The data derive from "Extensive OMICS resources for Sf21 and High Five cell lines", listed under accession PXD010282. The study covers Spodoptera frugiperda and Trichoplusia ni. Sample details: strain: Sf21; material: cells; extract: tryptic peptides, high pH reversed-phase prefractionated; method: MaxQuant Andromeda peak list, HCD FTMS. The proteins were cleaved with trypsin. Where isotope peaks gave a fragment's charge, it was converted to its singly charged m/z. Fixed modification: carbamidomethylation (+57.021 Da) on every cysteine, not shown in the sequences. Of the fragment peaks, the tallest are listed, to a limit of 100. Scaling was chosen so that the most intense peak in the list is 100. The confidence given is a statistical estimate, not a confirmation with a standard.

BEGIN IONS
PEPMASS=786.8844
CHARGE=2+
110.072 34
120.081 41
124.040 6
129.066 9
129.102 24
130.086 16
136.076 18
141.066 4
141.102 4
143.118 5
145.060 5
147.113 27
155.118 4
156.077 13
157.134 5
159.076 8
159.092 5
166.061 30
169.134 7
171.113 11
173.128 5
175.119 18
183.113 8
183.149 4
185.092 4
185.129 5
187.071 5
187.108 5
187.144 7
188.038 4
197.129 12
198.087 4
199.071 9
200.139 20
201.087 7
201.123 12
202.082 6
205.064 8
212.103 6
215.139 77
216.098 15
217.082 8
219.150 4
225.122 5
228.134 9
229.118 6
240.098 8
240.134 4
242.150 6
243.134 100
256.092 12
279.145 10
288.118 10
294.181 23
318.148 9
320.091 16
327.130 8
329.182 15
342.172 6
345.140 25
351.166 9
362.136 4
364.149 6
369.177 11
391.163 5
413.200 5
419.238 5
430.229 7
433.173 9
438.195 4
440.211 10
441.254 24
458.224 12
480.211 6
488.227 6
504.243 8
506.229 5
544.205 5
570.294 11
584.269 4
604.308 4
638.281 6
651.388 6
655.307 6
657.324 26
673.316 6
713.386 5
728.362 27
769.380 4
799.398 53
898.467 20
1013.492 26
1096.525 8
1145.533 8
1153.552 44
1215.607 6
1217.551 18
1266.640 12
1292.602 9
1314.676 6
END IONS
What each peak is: [(120.081, "imm F"), (129.102, "y1-H2O"), (130.086, "y1-NH3"), (147.113, "y1"), (215.139, "a2"), (225.122, "b2-H2O"), (242.150, "internal VAA"), (243.134, "b2"), (288.118, "internal ASE"), (294.181, "y2"), (318.148, "internal IGM(ox)"), (320.091, "internal GM(ox)D"), (329.182, "internal VAAS"), (362.136, "internal M(ox)DV"), (364.149, "internal SEF"), (433.173, "internal IGM(ox)D"), (441.254, "y3"), (570.294, "y4"), (657.324, "y5"), (728.362, "y6"), (799.398, "y7"), (898.467, "y8"), (1013.492, "y9"), (1096.525, "y10-CH4SO"), (1153.552, "y11-CH4SO"), (1217.551, "y11"), (1266.640, "y12-CH4SO")]
First choice: IEIGM(ox)DVAASEFFK
Reliability: 99%
Close rivals: none close
Molecular formula: C71H109N15O23S
Calculated monoisotopic mass: 1571.7541 Da
Mass error: +0.1 ppm
Cleavages seen: 11 of 13